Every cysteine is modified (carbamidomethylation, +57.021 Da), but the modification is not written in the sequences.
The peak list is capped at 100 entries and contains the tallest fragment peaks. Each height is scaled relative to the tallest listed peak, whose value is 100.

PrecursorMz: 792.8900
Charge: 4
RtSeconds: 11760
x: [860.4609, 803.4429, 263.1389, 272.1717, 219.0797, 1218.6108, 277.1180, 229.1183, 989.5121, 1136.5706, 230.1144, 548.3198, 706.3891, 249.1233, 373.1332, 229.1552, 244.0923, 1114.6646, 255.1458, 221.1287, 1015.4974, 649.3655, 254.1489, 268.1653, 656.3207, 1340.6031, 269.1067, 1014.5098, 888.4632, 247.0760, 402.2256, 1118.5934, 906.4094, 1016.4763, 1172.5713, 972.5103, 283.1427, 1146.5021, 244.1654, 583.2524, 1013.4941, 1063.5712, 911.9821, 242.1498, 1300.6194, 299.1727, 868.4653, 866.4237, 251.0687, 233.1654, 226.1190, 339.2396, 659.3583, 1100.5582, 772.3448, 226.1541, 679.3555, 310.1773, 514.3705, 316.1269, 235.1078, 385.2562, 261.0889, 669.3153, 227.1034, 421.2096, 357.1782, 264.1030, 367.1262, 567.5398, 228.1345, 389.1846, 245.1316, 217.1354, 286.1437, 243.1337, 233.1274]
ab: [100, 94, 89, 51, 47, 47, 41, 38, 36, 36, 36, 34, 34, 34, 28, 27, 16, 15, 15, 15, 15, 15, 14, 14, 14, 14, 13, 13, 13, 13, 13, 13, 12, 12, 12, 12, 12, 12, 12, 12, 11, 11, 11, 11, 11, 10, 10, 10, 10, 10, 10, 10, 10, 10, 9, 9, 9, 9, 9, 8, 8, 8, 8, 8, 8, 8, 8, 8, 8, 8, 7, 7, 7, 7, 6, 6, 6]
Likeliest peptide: LDFEDKDGDKVVAGDEWLFEGPGTYIPR (prob. 90%)
Elemental formula: C144H210N34O47; Explained intensity: 38%; From protein: Major vault protein (MVP, Q14764); Position in protein: 127-154; Residues the ladder does not order: L1-D2, F3-L18, P27-R28
Peaks accounted for: VAG internal 228.1345; b2 229.1183; AGD internal 244.0923; y2-NH3 255.1458; y2 272.1717; AGDE internal 373.1332; y3 385.2562; y7^2 402.2256; y4 548.3198; y5 649.3655; y6 706.3891; y7 803.4429; y8 860.4609; y9 989.5121; y10 1136.5706; b10-NH3 1146.5021

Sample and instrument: Taxonomy: Homo sapiens. Conditions of this sample: material: colon mucosa biopsy (sigmoid); clinical group: ulcerative colitis (non-inflamed tissue); method: nanoLC C18, Q Exactive Plus, positive DDA, label-free. The fragments were produced by HCD.